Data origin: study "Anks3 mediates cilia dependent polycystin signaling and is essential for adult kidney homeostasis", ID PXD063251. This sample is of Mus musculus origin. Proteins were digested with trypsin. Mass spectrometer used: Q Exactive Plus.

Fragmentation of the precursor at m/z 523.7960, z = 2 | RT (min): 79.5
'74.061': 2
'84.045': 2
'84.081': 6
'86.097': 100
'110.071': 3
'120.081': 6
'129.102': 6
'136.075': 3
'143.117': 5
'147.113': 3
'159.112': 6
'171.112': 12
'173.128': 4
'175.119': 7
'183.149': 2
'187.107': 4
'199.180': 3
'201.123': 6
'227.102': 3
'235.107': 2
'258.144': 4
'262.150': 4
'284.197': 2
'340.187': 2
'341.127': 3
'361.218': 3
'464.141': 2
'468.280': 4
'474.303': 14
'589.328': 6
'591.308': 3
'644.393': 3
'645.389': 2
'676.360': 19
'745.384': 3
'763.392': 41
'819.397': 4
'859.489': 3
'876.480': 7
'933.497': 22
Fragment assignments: 175.12 = y_1, 262.15 = y_2, 361.22 = y_3, 474.30 = y_4, 589.33 = y_5, 676.36 = y_6, 763.39 = y_7, 876.48 = y_8, 933.50 = y_9, 171.11 = b_2, 284.20 = b_3, 745.38 = y_7-H2O, 143.12 = a_2, 159.11 = internal-VS-CO, 173.13 = internal-LS-CO, 187.11 = internal-VS, 201.12 = internal-LS, 258.14 = internal-GLS, 86.10 = L/I immonium
Top candidate: LGLSSDLVSR
Chance of being right: 0.99
Explained intensity: 80%; Cleavages seen: 9 of 9; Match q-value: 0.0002; Source protein: Protein mono-ADP-ribosyltransferase PARP12 (Parp12, Q8BZ20); Position in protein: 222-231; Organism: Mus musculus; Neutral mass: 1045.577 Da; Order not shown by the fragments: none